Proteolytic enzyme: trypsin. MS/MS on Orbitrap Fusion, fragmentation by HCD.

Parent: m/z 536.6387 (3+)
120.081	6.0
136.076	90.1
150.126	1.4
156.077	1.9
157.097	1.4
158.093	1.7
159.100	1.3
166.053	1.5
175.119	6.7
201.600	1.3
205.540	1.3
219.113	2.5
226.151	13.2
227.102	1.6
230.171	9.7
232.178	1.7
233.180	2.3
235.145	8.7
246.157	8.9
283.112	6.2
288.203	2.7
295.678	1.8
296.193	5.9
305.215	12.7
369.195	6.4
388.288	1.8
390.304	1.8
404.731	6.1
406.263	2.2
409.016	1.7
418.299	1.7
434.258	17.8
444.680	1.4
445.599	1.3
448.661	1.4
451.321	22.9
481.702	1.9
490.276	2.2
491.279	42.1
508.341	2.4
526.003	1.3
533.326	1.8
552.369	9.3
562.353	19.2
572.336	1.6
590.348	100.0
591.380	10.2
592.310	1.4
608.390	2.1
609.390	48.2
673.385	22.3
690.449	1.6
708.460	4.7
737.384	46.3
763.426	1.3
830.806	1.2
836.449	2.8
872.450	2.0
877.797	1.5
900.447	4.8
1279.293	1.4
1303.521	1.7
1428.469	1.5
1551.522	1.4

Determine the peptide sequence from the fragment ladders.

Precursor m/z 536.6387, charge 3+, neutral mass 1606.894 Da.

y ions: C-terminus first, starting mass water plus a proton (19.018):
y1 451.321: +432.303 = K(+304.21)
y2 552.369: +101.048 = T
y3 609.390: +57.021 = G
y4 708.460: +99.070 = V
Delta mass, final y ion to intact peptide (MH+): 899.44 = a gap, not read here

The b series is read from the N-terminus and starts from a proton (1.007):
b1 434.258: +433.251 = E with the terminal +304.21
b2 491.279: +57.021 = G
b3 590.348: +99.069 = V
b4 737.384: +147.036 = M(+15.99)
b5 900.447: +163.063 = Y

Matched to (+304.21)-EGVM(+15.99)YVGTK(+304.21), 1606.889 Da calc.

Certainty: 99%
Assignments:
590.35 → b3
136.08 → immonium Y
609.39 → y3
737.38 → b4
491.28 → b2
451.32 → y1
673.39 → b4-CH4SO
562.35 → a3
434.26 → b1
305.22 → tag ion
591.38 → y3-H2O
552.37 → y2
296.19 → y3-H2O++
900.45 → b5
708.46 → y4
836.45 → b5-CH4SO
406.26 → a1
872.45 → a5
690.45 → y4-H2O
572.34 → b3-H2O
157.10 → internal GV